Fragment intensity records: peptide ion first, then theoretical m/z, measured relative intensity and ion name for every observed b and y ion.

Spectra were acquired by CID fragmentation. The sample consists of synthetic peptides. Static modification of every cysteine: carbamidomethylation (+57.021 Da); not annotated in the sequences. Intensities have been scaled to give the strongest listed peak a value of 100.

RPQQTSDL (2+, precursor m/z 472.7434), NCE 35
247.129(44) [y2]
254.161(54) [b2]
255.643(1) [b4^2]
306.167(4) [b5^2]
334.161(14) [y3]
349.683(3) [b6^2]
382.220(18) [b3]
407.196(100) [b7^2]
435.209(20) [y4]
510.278(29) [b4]
563.267(9) [y5]
611.326(35) [b5]
691.326(25) [y6]
698.358(73) [b6]
788.378(1) [y7]
813.385(83) [b7]

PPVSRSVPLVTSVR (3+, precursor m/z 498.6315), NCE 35
175.119(2) [y1]
181.113(1) [y3^2]
195.113(1) [b2]
231.637(1) [y4^2]
269.161(1) [b5^2]
274.187(1) [y2]
281.171(1) [y5^2]
294.181(1) [b3]
312.677(4) [b6^2]
361.219(4) [y3]
362.211(11) [b7^2]
381.213(1) [b4]
386.240(14) [y7^2]
410.737(3) [b8^2]
435.774(3) [y8^2]
462.267(16) [y4]
479.290(3) [y9^2]
516.814(5) [b10^2]
537.314(1) [b5]
557.341(1) [y10^2]
561.336(15) [y5]
567.338(20) [b11^2]
600.857(4) [y11^2]
610.854(2) [b12^2]
624.346(65) [b6]
650.391(14) [y12^2]
660.388(3) [b13^2]
674.420(7) [y6]
698.917(100) [y13^2]
723.415(8) [b7]
771.472(9) [y7]
820.468(1) [b8]
870.541(1) [y8]
933.552(2) [b9]
957.573(1) [y9]
1032.620(1) [b10]
1113.674(1) [y10]

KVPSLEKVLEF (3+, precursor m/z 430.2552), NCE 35
163.115(1) [b3^2]
166.086(21) [y1]
206.631(1) [b4^2]
228.171(3) [b2]
263.173(1) [b5^2]
295.129(4) [y2]
325.223(1) [b3]
327.695(3) [b6^2]
382.713(1) [y6^2]
391.742(2) [b7^2]
408.213(1) [y3]
412.255(4) [b4]
439.255(1) [y7^2]
441.276(3) [b8^2]
482.771(1) [y8^2]
497.818(19) [b9^2]
507.281(1) [y4]
525.340(3) [b5]
531.297(1) [y9^2]
562.340(100) [b10^2]
635.376(2) [y5]
654.382(2) [b6]
764.419(2) [y6]
782.477(1) [b7]
881.545(1) [b8]
994.630(1) [b9]

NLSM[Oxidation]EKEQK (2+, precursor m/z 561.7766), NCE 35
228.134(23) [b2]
275.171(28) [y2]
315.166(5) [b3]
331.179(1) [y5^2]
360.173(1) [b6^2]
404.214(14) [y3]
404.697(14) [y6^2]
424.695(1) [b7^2]
448.213(80) [y7^2]
462.202(4) [b4]
488.724(39) [b8^2]
504.755(27) [y8^2]
532.309(28) [y4]
591.244(14) [b5]
661.352(14) [y5]
719.339(8) [b6]
808.387(21) [y6]
848.382(65) [b7]
895.419(100) [y7]
976.440(29) [b8]
1008.503(2) [y8]